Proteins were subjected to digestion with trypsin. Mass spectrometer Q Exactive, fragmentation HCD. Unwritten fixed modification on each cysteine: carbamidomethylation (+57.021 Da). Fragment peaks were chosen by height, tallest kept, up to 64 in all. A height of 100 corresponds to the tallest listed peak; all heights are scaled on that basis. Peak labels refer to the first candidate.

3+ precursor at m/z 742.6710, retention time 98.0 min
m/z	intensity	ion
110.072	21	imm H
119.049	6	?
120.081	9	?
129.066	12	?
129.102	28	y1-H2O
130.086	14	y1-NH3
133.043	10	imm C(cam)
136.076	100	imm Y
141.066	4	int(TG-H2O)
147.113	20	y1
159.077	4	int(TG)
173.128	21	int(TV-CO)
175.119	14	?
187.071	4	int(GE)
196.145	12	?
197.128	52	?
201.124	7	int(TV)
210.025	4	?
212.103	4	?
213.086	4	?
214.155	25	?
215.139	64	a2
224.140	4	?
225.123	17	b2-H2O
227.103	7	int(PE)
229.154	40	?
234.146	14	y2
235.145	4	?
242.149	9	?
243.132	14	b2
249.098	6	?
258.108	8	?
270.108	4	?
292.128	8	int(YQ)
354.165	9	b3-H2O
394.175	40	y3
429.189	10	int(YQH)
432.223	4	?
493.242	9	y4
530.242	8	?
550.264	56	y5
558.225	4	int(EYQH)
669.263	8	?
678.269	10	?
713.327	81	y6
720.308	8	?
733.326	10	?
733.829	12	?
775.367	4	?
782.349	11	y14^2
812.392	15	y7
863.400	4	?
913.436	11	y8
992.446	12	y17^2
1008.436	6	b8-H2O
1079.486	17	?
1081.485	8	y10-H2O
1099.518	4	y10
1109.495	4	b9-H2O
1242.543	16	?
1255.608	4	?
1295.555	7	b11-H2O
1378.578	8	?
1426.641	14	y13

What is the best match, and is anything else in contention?
#1 ELEYQHPETGETVYGVCSK	0.99

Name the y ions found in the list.
y1, y2, y3, y4, y5, y6, y7, y8, y10, y13, y14 and y17.

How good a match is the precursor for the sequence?
From the calculated m/z, 742.6722, an error of -1.6 ppm follows.